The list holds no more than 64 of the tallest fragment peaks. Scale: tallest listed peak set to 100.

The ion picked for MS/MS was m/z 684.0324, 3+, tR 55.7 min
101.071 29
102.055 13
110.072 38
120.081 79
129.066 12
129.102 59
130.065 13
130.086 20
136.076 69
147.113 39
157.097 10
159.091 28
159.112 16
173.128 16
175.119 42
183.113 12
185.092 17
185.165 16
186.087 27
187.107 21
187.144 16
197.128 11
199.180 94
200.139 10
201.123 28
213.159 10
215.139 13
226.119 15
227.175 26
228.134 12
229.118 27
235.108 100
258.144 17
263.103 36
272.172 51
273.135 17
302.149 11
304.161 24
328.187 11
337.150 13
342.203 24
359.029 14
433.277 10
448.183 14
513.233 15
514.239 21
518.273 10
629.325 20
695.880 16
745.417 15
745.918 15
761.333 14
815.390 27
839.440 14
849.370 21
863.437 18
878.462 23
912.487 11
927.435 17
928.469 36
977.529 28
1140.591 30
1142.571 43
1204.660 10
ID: DFGQIVSVNIVSDKDTGKK 0.99
Formula: C89H148N24O31
Calculated mass: 2049.0742 Da
Mass error: +0.6 ppm
Bonds covered: 9 of 18
Source protein: Heterogeneous nuclear ribonucleoprotein 87F (Hrb87F, P48810)
Observed mass: 2049.075 Da
Labelled peaks:
235.108 a2
120.081 immonium F
129.102 y1-H2O
147.113 y1
263.103 b2
101.071 immonium Q
977.529 y9
878.462 y8
130.086 y1-NH3
695.880 y13++
745.918 y14++ 13C
745.417 y14++
448.183 b4
433.277 y4
1204.660 y11

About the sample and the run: The sample derives from Drosophila melanogaster. Protease for the digest: trypsin. Acquisition details: instrument Q Exactive, fragmentation HCD.